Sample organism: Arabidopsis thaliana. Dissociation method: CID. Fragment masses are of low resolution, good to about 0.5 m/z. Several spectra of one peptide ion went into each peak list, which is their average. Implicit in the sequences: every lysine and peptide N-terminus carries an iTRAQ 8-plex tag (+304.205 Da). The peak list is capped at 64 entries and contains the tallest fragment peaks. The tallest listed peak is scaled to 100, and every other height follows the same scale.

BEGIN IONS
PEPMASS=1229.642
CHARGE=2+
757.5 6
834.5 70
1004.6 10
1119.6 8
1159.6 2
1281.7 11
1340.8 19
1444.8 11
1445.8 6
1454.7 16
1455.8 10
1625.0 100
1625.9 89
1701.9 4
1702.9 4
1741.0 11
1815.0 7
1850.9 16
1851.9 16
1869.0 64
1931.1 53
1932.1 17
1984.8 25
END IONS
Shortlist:
1. GIN(deam)EDGINYYSGLIDGLIAR, 0.90
Mods: deamidation on N3
Formula: C102[13C]7H172N27[15N]O36
Theoretical neutral mass: 2457.2694 Da
Cleavages seen: 8 of 19
Protein: Myrosinase 2 (TGG2, Q9C5C2)
Identified fragments: 757.5 y7; 1340.8 y12; 1454.7 y13; 1625.0 y15; 1869.0 y17; 834.5 b5; 1004.6 b7; 1281.7 b9; 1444.8 b10; 1701.9 b13; 1815.0 b14; 1159.6 y11-H2O; 1850.9 y17-H2O; 1445.8 b10 isotope; 1455.8 y13 isotope; 1625.9 y15 isotope; 1702.9 b13 isotope; 1851.9 y17-H2O isotope